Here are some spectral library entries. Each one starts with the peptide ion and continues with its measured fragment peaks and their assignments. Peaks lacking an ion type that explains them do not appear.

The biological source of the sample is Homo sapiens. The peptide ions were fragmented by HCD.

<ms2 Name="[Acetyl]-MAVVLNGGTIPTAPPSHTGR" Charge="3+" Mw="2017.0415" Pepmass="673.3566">
<peak_mz>110.072 143.118 146.063 171.113 174.059 245.096 270.181 316.170 330.141 344.165 376.197 443.232 510.766 538.303 556.315 654.336 751.387 788.416 822.427 1002.512 1020.525</peak_mz>
<rel_int>9 5 4 3 16 49 3 16 6 58 15 30 21 4 4 7 48 5 6 4 100</rel_int>
<label>"immonium H" "int AV-CO" "a1" "int AV" "b1" "b2" "int AVV" "a3" "int NGGT" "b3" "y7^2" "b4" "y10^2" "b5-H2O" "b5" "y6" "y7" "y16^2" "y8" "y10-H2O" "y10"</label>
</ms2>
Match probability: 0.99